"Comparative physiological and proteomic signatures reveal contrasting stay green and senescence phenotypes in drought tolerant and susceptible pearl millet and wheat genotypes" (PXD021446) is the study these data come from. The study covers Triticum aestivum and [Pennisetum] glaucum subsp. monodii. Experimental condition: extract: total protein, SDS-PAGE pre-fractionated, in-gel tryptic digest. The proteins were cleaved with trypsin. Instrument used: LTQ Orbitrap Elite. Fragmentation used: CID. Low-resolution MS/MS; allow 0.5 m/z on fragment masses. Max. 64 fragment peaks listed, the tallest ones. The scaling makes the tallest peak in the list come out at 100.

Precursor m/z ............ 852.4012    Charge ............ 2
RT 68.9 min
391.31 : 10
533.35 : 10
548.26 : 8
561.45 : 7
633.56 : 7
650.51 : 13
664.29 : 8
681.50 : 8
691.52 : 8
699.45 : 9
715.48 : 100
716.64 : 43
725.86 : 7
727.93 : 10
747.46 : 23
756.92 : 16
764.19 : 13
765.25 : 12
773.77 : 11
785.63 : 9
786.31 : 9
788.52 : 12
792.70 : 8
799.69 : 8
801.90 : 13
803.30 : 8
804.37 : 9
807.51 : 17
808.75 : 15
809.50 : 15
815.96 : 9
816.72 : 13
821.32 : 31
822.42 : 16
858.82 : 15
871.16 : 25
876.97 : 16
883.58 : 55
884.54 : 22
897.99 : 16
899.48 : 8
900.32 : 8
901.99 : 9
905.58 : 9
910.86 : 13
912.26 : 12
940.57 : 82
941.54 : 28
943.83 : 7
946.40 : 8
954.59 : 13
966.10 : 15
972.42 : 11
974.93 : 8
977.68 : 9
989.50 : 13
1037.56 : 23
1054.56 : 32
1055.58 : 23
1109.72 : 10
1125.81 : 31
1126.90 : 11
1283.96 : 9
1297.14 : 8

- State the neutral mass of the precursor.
  From (m/z − 1.00728) × 2 we get 1702.788 Da.

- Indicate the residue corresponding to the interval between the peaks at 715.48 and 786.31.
  The interval measures 70.83 and matches alanine (A), residue mass 71.04.

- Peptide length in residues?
  17 residues in total.

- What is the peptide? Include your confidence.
  SAFDSAANGPAPNIESR
Confidence in the match: very high
Runners-up: nothing close

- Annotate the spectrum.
  391.31 y(3)
561.45 b(6)-H2O
633.56 y(13)-H2O++
650.51 b(7)
715.48 y(6)
716.64 y(6) isotope
747.46 b(8)-NH3
786.31 y(7)
803.30 b(9)-H2O
804.37 b(9)-NH3
821.32 b(9)
822.42 b(9) isotope
883.58 y(8)
884.54 y(8) isotope
940.57 y(9)
941.54 y(9) isotope
972.42 b(11)-NH3
989.50 b(11)
1037.56 y(10)-NH3
1054.56 y(10)
1055.58 y(10) isotope
1125.81 y(11)
1126.90 y(11) isotope
1283.96 y(13)